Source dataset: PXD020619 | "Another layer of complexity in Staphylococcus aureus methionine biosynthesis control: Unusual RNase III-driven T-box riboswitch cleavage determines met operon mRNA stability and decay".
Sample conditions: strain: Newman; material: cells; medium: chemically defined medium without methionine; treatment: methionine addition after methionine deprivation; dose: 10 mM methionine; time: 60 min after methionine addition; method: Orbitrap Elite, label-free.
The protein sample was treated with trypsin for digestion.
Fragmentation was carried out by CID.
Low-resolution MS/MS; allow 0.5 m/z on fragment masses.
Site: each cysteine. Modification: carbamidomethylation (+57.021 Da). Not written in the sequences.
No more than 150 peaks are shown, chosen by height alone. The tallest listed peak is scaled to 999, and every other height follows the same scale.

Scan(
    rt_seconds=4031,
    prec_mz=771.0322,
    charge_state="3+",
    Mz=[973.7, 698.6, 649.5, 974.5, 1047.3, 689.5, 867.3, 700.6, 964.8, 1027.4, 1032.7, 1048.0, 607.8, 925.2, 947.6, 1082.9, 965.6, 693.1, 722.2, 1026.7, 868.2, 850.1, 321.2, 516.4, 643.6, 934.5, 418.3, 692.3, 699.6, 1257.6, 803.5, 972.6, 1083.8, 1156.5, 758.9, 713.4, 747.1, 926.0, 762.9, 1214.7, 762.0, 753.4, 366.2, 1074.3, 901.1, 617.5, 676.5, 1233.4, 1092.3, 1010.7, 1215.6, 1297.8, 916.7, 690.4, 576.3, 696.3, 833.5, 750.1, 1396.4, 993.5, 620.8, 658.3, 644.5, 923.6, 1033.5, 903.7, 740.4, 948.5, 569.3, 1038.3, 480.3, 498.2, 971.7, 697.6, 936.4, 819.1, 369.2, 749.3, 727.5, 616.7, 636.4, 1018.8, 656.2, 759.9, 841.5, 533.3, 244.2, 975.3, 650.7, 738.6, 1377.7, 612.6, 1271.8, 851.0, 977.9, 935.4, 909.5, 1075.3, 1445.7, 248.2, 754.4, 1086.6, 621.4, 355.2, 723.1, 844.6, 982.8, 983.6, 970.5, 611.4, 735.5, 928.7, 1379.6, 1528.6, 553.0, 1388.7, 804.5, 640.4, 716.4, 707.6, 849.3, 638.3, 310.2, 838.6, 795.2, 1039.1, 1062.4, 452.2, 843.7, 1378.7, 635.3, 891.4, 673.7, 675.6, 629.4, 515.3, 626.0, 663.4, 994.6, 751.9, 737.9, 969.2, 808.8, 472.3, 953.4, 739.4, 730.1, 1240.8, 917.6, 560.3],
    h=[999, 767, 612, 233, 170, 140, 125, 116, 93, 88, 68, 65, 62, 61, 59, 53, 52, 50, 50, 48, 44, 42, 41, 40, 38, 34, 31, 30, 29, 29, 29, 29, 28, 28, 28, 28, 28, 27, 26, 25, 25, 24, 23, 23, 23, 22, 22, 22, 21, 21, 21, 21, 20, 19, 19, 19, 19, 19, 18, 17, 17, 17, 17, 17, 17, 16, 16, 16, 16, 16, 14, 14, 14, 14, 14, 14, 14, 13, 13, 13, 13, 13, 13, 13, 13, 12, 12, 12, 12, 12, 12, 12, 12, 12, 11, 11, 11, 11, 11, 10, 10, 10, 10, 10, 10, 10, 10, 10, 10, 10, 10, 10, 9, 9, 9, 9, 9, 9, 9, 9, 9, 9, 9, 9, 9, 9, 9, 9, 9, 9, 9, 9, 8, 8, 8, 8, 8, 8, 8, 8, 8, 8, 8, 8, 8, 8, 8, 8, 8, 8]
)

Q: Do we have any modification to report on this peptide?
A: Negative.

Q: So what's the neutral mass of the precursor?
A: 2310.075 Da, which is the difference m/z − 1.00728 multiplied by 3.

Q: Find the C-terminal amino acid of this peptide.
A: Lysine, i.e. K.

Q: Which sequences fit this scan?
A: FAFPNELDKQQCHYDAVTK, probability 0.99

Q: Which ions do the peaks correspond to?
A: {"418.3": "y4", "689.5": "y11++", "747.1": "y12++ +D", "803.5": "y13++ +L", "925.2": "y15++ +NE", "973.7": "y16++ +P", "649.5": "y16+++", "1047.3": "y17++ +F", "698.6": "y17+++", "366.2": "b3 +FAF", "934.5": "b8", "947.6": "b15++", "1032.7": "b17++ +AV", "964.8": "y16-H2O++ or y16-NH3++", "935.4": "b8 isotope"}